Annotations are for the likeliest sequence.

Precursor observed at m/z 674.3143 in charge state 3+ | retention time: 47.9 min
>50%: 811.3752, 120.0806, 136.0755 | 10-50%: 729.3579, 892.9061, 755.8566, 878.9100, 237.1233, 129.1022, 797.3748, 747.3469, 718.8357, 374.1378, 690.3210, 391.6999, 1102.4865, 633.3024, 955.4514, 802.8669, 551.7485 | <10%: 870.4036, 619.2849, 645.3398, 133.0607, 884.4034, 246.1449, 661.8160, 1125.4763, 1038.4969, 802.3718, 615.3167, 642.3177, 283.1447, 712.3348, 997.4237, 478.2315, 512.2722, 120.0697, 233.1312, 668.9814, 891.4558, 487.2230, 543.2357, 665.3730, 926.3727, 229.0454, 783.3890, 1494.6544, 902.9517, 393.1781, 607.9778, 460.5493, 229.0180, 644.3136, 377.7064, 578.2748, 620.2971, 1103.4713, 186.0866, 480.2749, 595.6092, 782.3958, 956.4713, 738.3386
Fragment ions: y2 +FA at 237.12; b13^2 at 633.30; b14^2 +G at 661.82; b15^2 +G at 690.32; b16^2 +G at 718.84; b17^2 +G at 747.35; b18^2 +Q at 811.38; b19^2 +Y at 892.91; b17-H2O^2 at 738.34; b18-H2O^2 at 802.37; b18-NH3^2 at 802.87; internal-GQ at 186.09; imm. F at 120.08; imm. Y at 136.08
Candidate: KGGNFGGRSSGPYGGGGQYFA, 90%
PTMs: none; Explained intensity: 49%; Bonds covered: 7 of 20; Neutral mass: 2019.921 Da
Likely interfering peptide: KPM[+15.9949]EINPEM[+15.9949]LN/2 at m/z 674.32, with y1 at 133.06; y2 at 246.14; y3 at 393.18; b5 at 615.32; b6 at 729.36; b8 at 955.45; b9 at 1102.49

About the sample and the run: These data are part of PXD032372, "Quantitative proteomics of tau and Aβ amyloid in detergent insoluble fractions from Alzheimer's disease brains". The origin of the sample is Homo sapiens. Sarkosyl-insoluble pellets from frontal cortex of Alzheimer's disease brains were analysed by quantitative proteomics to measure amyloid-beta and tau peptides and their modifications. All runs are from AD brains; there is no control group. Proteolysis: Lys-N. Data were collected with HCD fragmentation on Orbitrap Eclipse.